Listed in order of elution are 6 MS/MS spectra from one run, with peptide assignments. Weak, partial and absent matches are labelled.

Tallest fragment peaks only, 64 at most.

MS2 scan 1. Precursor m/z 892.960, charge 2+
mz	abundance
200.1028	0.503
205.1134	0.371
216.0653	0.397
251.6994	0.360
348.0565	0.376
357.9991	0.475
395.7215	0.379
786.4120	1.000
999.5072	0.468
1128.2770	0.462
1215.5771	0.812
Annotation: 1215.5771 [y(11)] | 200.1028 [b(2) +AQ] | 786.4120 [b(7)] | 999.5072 [b(9) +NV]
Candidate: AQEKISENVPEEAKGR - probable, 90%
PTMs: none; Calculated mass: 1783.9064 Da; Share of listed intensity explained: 50%; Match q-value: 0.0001

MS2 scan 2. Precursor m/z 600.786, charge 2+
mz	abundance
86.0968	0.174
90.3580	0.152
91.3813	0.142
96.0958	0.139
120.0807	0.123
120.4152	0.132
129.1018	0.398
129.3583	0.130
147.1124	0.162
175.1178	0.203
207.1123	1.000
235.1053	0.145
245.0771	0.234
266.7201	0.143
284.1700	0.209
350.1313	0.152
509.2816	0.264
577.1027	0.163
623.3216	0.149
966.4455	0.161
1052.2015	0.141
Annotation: 147.1124 [y(1) +K] | 284.1700 [y(2) +H] | 509.2816 [y(4) +PQ] | 623.3216 [y(5) +N] | 966.4455 [y(8) +DEV] | 235.1053 [b(2) +SF] | 350.1313 [b(3) +D] | 129.1018 [y(1)-H2O] | 207.1123 [a(2)] | 245.0771 [internal DE] | 120.0807 [Imm-F]
Candidate: SFDEVNPQHK - secure, 99%
PTMs: none; Calculated mass: 1199.5571 Da; Share of listed intensity explained: 66%; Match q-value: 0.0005

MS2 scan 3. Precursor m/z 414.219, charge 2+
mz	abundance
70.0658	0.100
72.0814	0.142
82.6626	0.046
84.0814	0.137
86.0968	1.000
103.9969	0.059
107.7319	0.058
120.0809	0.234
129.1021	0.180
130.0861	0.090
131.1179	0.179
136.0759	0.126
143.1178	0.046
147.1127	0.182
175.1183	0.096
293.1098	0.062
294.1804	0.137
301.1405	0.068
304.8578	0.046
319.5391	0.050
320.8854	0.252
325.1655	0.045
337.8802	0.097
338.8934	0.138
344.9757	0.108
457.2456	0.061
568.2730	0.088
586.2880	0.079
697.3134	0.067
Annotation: 147.1127 [y(1) +K] | 294.1804 [y(2) +F] | 457.2456 [y(3) +Y] | 586.2880 [y(4) +E] | 129.1021 [y(1)-H2O] | 130.0861 [y(1)-NH3] | 568.2730 [y(4)-H2O] | 72.0814 [Imm-V] | 84.0814 [Imm-K-NH3] | 120.0809 [Imm-F] | 136.0759 [Imm-Y]
Candidate: AAVEYFK - secure, 98%
PTMs: none; Calculated mass: 826.4225 Da; Share of listed intensity explained: 37%; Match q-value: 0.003

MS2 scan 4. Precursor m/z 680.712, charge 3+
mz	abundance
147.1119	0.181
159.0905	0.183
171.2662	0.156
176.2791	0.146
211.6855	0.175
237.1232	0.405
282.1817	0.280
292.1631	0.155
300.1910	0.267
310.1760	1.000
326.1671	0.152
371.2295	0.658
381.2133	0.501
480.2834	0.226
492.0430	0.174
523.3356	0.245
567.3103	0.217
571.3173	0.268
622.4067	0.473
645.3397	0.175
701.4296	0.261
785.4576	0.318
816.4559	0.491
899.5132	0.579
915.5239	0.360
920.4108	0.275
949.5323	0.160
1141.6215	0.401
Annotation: 701.4296 [y(6)] | 816.4559 [y(7) +D] | 915.5239 [y(8) +V] | 1141.6215 [y(10) +PE] | 571.3173 [y(10)++] | 523.3356 [b(5)] | 622.4067 [b(6) +V] | 785.4576 [b(7) +Y] | 899.5132 [b(8) +N] | 371.2295 [internal KEL]
Candidate: RGPLVVYNPEVDGKELVR - probable, 90%
PTMs: none; Calculated mass: 2039.1164 Da; Share of listed intensity explained: 46%; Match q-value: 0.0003

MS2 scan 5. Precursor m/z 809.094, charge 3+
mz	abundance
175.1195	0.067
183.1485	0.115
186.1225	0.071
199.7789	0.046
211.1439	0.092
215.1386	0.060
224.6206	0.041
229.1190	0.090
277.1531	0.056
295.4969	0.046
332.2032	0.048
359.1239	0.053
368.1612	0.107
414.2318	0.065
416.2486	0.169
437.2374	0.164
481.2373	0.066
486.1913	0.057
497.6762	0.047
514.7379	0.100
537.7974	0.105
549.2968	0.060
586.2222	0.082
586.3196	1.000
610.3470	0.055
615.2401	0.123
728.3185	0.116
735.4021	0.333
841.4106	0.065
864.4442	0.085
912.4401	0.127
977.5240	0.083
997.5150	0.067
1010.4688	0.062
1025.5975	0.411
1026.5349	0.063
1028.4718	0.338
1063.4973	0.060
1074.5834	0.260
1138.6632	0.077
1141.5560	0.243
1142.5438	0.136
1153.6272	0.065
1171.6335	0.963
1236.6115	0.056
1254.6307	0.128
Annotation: 735.4021 [y(7)] | 864.4442 [y(8) +E] | 977.5240 [y(9) +L] | 1074.5834 [y(10) +P] | 537.7974 [y(10)++] | 1171.6335 [y(11) +P] | 586.3196 [y(11)++] | 229.1190 [b(2) +ID] | 414.2318 [b(4) +GK] | 1028.4718 [b(9)] | 514.7379 [b(9)++] | 1141.5560 [b(10) +L] | 1254.6307 [b(11) +L] | 1153.6272 [y(11)-H2O] | 997.5150 [y(18)-H2O++] | 1010.4688 [b(9)-H2O] | 1236.6115 [b(11)-H2O] | 183.1485 [internal LP-CO] | 186.1225 [internal GK] | 211.1439 [internal LP] | 437.2374 [internal PPLE] | 615.2401 [internal PSDWE] | 728.3185 [internal PSDWEL]
Candidate: IDGKPSDWELLPPLEPYGSALK - probable, 90%
PTMs: none; Calculated mass: 2424.2577 Da; Share of listed intensity explained: 70%; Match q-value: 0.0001

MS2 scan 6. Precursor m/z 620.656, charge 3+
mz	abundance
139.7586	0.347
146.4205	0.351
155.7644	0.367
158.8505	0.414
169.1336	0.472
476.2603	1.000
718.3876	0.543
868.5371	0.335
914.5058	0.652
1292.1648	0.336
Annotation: 476.2603 [y(4)] | 718.3876 [y(6) +EL] | 914.5058 [y(8) +PV]
Candidate: AGLFDEEIAPVELPGFR - uncertain, 60%

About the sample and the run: Species of origin: Aspergillus brasiliensis CBS 101740. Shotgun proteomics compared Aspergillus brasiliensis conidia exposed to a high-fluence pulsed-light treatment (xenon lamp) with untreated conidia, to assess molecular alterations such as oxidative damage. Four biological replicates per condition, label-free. Experimental condition: strain: CBS 101740; material: conidia; treatment: pulsed light; dose: 1.24 J/cm2. The proteins underwent trypsin digestion. The peptides were measured on Q Exactive HF.